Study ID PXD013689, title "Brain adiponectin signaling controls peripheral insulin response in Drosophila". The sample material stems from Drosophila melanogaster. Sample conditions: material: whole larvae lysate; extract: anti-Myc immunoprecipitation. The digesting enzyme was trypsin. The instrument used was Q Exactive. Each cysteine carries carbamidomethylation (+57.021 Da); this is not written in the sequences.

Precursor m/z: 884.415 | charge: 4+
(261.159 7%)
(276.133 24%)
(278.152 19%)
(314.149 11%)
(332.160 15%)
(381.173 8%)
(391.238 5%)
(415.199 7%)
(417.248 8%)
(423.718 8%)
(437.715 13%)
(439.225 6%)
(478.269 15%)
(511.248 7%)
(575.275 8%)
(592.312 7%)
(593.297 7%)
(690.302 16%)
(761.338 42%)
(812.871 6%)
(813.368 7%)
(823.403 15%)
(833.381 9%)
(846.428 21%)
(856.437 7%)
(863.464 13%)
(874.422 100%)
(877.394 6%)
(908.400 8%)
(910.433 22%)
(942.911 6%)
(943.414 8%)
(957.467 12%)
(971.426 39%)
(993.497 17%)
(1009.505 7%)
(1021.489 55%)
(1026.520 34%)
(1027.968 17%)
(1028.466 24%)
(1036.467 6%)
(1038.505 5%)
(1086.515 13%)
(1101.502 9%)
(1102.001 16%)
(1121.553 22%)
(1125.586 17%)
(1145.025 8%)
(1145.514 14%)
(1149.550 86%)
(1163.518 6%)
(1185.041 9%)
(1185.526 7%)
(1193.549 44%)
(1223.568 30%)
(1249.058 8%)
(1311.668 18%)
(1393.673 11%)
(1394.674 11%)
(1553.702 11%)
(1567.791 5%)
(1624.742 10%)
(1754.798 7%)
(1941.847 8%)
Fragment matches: 261.159 internal LF, 276.133 internal FQ, 278.152 y2, 314.149 internal PSF-H2O, 332.160 internal PSF, 381.173 b6^2, 391.238 y3, 437.715 b7^2, 478.269 y4, 511.248 b8^2, 575.275 b9^2, 592.312 y5, 690.302 b5, 761.338 b6, 812.871 y14^2, 813.368 y14^2 isotope, 846.428 a7, 874.422 b7, 877.394 y15^2, 942.911 y16^2, 943.414 y16^2 isotope, 957.467 y8, 971.426 y17^2, 993.497 a8, 1021.489 b8, 1027.968 y18^2, 1028.466 y18^2 isotope, 1086.515 y9, 1101.502 y19^2, 1102.001 y19^2 isotope, 1121.553 a9, 1145.025 y20^2, 1149.550 b9, 1185.041 y21-NH3^2, 1193.549 y21^2, 1223.568 y10, 1249.058 y22-NH3^2, 1393.673 y12, 1394.674 y12 isotope, 1553.702 y13, 1624.742 y14, 1941.847 y17
Likeliest peptide: FRCPEALFQPSFLGMEACGIHETTYNSIMK
Assignment confidence: 99%
Alternative assignments: n/a
Modifications: only the fixed ones; Formula: C156H236N40O46S4; Calculated mass: 3533.6240 Da; Explained intensity: 77%; Bonds covered: 21 of 29; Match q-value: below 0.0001; Source protein: Actin-5C (Act5C, P10987); Residues: 256-285; Organism: Drosophila melanogaster; Observed mass: 3533.631 Da